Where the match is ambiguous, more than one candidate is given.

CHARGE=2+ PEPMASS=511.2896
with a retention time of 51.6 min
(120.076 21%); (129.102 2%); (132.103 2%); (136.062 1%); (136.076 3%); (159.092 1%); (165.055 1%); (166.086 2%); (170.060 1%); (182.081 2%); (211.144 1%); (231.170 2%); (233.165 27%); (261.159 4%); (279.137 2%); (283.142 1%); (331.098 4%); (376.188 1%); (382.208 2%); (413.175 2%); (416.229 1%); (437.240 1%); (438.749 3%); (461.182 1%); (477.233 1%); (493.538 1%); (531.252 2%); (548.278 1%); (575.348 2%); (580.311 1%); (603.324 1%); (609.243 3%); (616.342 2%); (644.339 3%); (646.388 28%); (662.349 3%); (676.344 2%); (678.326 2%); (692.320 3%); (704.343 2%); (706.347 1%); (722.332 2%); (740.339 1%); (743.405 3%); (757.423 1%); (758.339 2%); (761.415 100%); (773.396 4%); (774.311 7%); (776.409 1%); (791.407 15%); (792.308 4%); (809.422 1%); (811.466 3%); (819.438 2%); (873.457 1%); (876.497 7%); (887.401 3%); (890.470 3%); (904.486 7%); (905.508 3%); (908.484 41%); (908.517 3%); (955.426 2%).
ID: LFDARTSLV, 0.99
Precursor error: +4.2 ppm | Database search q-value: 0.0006 | Source protein: Arf-GAP domain and FG repeat-containing protein 2 (AGFG2, O95081) | Position in protein: 114-122 | Order taken from the database: T6-S7
Fragment assignments: 231.170 is y(2), 233.165 is a(2), 261.159 is b(2), 376.188 is b(3), 575.348 is y(5), 603.324 is b(5), 646.388 is y(6), 743.405 is y(7)-H2O, 761.415 is y(7), 773.396 is b(7)-H2O, 791.407 is b(7), 876.497 is a(8), 890.470 is y(8)-H2O, 904.486 is b(8), 908.484 is y(8)

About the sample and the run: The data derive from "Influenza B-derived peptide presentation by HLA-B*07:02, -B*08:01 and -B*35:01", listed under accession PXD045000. Source species: Homo sapiens. The study identifies influenza B virus peptides presented by HLA-B*07:02, -B*08:01 and -B*35:01, using C1R B-lymphoblastoid cells transfected with each allele, infected with influenza B or left uninfected, and profiling HLA class I immunopeptidomes. This deposit holds the uninfected C1R.B*07:02 and C1R.B*35:01 samples, each split into 9 peptide fraction pools. Sample conditions: strain: C1R.B*35:01; material: B-lymphoblastoid cells; genotype: transfected with HLA-B*35:01; treatment: uninfected; extract: HLA class I peptides immunopurified with W6/32 antibody; fraction: pool 1. The analysis was done without digesting the sample with a protease. Source instrument: Q Exactive.